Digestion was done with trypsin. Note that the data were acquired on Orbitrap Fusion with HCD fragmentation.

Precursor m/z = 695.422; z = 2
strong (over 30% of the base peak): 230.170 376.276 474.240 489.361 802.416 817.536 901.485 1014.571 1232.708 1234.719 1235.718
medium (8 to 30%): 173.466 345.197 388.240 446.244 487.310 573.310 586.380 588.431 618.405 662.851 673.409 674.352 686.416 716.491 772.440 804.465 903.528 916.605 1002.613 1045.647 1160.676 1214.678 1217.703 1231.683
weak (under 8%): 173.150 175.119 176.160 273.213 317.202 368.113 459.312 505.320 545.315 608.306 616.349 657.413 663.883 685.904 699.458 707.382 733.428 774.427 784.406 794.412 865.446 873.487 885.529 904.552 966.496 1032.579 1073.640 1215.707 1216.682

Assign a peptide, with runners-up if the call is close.
(tmt)-SAVVADIEK(tmt)
Certainty: high, 99%

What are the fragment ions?
- 230.17: whole tag
- 317.20: b1
- 376.28: y1
- 388.24: b2
- 459.31: a3
- 487.31: b3
- 505.32: y2
- 586.38: b4
- 618.41: y3
- 657.41: b5
- 686.42: parent-H2O^2
- 733.43: y4
- 772.44: b6
- 804.47: y5
- 885.53: b7
- 903.53: y6
- 1002.61: y7
- 1014.57: b8
- 1073.64: y8

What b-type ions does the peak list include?
b1, b2, b3, b4, b5, b6, b7 and b8.

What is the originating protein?
NAD-dependent epimerase/dehydratase (EZY22, A2PZD2), residues 49 to 57.